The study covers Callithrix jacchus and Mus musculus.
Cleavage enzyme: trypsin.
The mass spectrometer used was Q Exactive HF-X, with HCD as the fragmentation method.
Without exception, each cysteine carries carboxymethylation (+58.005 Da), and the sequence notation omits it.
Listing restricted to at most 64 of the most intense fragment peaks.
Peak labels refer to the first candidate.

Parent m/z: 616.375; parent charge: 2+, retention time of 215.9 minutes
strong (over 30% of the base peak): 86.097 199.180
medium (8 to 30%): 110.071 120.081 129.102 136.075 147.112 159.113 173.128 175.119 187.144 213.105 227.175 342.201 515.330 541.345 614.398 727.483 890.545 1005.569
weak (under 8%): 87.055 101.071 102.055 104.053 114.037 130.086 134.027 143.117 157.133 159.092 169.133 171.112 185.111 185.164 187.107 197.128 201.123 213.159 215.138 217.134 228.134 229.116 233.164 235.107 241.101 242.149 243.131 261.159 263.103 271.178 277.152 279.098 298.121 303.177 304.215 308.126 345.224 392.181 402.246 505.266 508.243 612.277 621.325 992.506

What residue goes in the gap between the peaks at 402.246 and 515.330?
The interval measures 113.084 and matches leucine or isoleucine (L/I), residue mass 113.084.

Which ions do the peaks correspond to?
y(1) +R	175.12
y(3) +GA	303.18
y(4) +V	402.25
y(5) +I	515.33
y(6) +V	614.40
y(7) +L	727.48
y(8) +Y	890.55
y(9) +D	1005.57
b(2) +LL	227.18
b(3) +D	342.20
b(4) +Y	505.27
a(2)	199.18
internal-LV-CO	185.16
internal-LD-CO	201.12
internal-LV	213.16
internal-VGA	228.13
internal-LD	229.12
internal-YL	277.15
internal-DY	279.10
internal-LDY	392.18
immonium L/I	86.10
immonium Y	136.08

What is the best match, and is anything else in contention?
LLDYLVIVGAR
Confidence in the match: near certain, 99%

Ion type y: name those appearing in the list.
y1, y3, y4, y5, y6, y7, y8 and y9.